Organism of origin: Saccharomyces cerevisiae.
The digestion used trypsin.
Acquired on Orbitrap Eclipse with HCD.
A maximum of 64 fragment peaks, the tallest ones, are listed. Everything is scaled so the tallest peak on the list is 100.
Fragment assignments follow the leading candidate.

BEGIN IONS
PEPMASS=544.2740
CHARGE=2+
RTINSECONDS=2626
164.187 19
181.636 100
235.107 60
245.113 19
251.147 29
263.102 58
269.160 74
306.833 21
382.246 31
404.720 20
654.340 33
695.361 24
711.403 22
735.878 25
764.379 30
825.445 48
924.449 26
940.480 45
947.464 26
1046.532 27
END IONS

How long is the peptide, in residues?
Peptide length = 9 residues.

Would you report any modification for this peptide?
No reportable modification.

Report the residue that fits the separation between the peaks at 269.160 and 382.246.
The step is 113.086; leucine or isoleucine (L/I) has residue mass 113.084 and matches it.

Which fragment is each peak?
235.11 = a2, 263.10 = b2, 269.16 = y2, 382.25 = y3, 404.72 = y7-NH3²⁺, 711.40 = y6, 825.45 = y7, 940.48 = y8

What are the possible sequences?
FDNTEVLHL
Confidence: 0.99

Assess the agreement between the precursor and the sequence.
From the calculated m/z, 544.2746, an error of -1.0 ppm follows.

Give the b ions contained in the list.
b2.